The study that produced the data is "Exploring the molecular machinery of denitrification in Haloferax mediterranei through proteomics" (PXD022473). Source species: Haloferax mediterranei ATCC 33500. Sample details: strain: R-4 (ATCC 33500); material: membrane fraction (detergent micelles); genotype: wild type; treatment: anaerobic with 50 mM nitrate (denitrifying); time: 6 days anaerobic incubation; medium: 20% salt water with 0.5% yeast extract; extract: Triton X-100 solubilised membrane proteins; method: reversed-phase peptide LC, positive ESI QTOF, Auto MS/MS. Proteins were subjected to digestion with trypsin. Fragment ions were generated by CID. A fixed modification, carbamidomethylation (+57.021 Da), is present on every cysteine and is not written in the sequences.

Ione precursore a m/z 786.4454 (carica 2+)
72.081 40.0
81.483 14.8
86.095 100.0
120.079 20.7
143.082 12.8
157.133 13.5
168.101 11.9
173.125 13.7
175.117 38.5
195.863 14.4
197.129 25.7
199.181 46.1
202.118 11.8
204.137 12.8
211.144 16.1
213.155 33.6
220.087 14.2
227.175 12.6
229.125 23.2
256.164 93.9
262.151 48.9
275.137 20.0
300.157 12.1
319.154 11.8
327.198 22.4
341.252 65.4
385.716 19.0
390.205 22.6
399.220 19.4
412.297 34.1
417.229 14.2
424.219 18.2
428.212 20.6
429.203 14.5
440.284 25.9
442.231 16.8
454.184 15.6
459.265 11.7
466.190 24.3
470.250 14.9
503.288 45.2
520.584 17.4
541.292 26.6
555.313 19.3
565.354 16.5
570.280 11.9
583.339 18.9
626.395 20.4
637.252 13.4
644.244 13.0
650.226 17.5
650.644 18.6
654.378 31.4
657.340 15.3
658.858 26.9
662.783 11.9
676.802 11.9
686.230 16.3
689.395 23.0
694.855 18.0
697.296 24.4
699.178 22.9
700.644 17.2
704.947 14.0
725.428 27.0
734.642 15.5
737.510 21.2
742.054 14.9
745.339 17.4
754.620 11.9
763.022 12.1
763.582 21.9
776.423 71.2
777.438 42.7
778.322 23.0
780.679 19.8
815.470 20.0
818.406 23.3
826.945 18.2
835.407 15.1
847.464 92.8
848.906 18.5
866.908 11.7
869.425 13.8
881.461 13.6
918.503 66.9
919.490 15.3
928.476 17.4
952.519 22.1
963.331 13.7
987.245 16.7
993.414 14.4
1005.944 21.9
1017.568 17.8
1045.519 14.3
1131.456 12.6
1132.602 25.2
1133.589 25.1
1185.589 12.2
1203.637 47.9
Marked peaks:
  72.08 immonium V
  86.10 immonium L/I
  143.08 b2
  175.12 y1
  256.16 b3
  262.15 y2
  300.16 internal-IAD
  390.21 y3
  399.22 internal-IADV
  440.28 b5
  503.29 y4
  555.31 b6
  654.38 b7
  658.86 y13(2+)
  689.40 y6
  725.43 b8
  776.42 y7
  777.44 precursor-H2O(2+)
  847.46 y8
  918.50 y9
  952.52 b11-H2O
  1017.57 y10
  1132.60 y11
  1203.64 y12
Candidate peptides:
1. AALIADVAASSVLQSR, almost certain
Mods: none
Theoretical neutral mass: 1570.8679 Da
Precursor mass error: +5.3 ppm
Backbone bonds with an ion: 13 of 15
Precursor neutral mass: 1570.876 Da
Residues the ladder does not order: S11-V12